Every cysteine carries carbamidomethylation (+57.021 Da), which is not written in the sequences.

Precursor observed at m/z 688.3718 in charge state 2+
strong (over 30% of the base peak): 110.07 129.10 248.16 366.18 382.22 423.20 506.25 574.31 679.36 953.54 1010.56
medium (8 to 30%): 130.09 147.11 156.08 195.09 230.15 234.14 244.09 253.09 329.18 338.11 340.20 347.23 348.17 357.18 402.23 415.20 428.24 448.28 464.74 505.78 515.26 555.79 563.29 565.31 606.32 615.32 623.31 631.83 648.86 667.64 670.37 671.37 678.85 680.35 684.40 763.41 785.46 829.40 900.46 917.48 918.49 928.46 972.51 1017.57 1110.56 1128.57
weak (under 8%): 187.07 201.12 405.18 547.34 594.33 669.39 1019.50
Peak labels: y1 = 147.11; y2 = 248.16; y3 = 347.23; y4 = 448.28; y5 = 547.34; y6 = 684.40; y7 = 785.46; y9 = 953.54; y10 = 1010.56; y10²⁺ = 505.78; y11²⁺ = 574.31; y12²⁺ = 631.83; b3 = 366.18; b4 = 423.20; b8 = 829.40; b8²⁺ = 415.20; b9 = 928.46; b9²⁺ = 464.74; b10²⁺ = 515.26; b11 = 1128.57; b12²⁺ = 615.32; y1-H2O = 129.10; y1-NH3 = 130.09; y2-H2O = 230.15; y11-H2O²⁺ = 565.31; y12-NH3²⁺ = 623.31; b3-H2O = 348.17; b4-H2O = 405.18; b10-H2O²⁺ = 506.25; b11-H2O = 1110.56; b11-H2O²⁺ = 555.79; b12-H2O²⁺ = 606.32; a2 = 201.12; a9 = 900.46; precursor-H2O²⁺ = 679.36; internal HG = 195.09; internal DH = 253.09; immonium H = 110.07
Matches:
  LDHGPATHVTVTK (firm, 99%)
Elemental formula: C60H98N18O19
Mass error: +2.5 ppm
Intensity explained: 73%
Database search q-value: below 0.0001
Precursor neutral mass: 1374.729 Da
Stretches of unproven order: P5-A6

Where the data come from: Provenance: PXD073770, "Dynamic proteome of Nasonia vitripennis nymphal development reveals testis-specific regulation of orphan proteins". organism=Nasonia vitripennis. Digestion enzyme: trypsin. The experiment used Q Exactive HF as its mass spectrometer.